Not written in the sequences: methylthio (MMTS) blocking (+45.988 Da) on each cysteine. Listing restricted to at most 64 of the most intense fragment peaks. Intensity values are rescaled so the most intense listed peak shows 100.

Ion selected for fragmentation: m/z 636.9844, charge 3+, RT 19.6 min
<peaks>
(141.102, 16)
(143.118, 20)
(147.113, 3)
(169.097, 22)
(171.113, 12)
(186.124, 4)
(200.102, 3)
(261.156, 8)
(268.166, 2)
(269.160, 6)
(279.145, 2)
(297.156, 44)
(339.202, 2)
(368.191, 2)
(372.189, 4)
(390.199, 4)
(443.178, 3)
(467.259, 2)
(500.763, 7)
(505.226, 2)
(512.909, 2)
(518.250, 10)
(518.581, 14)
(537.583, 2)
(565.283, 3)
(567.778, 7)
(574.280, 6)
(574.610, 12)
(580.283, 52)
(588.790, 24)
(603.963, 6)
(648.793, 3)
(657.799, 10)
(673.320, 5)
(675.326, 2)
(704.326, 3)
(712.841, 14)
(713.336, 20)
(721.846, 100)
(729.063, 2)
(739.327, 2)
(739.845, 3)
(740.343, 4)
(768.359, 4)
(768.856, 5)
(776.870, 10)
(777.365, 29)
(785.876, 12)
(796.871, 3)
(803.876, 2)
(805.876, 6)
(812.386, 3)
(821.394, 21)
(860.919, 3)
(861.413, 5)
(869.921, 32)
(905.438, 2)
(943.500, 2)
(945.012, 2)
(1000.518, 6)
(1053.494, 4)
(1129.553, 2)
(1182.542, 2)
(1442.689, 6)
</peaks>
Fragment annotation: 141.102 internal AP-CO; 143.118 a2; 147.113 y1; 169.097 internal AP; 171.113 b2; 200.102 internal AQ; 261.156 y2; 268.166 b3; 297.156 internal PAQ; 339.202 b4; 368.191 internal APAQ; 372.189 y3-H2O; 390.199 y3; 443.178 internal PSEE; 467.259 b5; 500.763 y9²⁺; 505.226 y4; 565.283 y10²⁺; 580.283 y16³⁺; 603.963 y17³⁺; 673.320 y12²⁺; 712.841 y13-H2O²⁺; 713.336 y13-NH3²⁺; 721.846 y13²⁺; 776.870 y14-H2O²⁺; 777.365 y14-NH3²⁺; 785.876 y14²⁺; 812.386 y15-H2O²⁺; 821.394 y15²⁺; 860.919 y16-H2O²⁺; 861.413 y16-NH3²⁺; 869.921 y16²⁺; 905.438 y17²⁺; 943.500 y8; 1000.518 y9; 1129.553 y10; 1442.689 y13
Putative peptide: VAPAQPSEEGPGRKDENK - 0.99
Formula: C79H129N25O30
Theoretical neutral mass: 1907.9337 Da
Matched intensity: 77%
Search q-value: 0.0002
Organism: Homo sapiens
Precursor neutral mass: 1907.931 Da

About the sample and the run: Material from Homo sapiens was analysed. The sample: strain: HEK293T; material: cells (anti-FLAG immunoprecipitate); time: 48 h after transfection. Cleaved with trypsin. The instrument was Q Exactive, and the fragmentation method was HCD.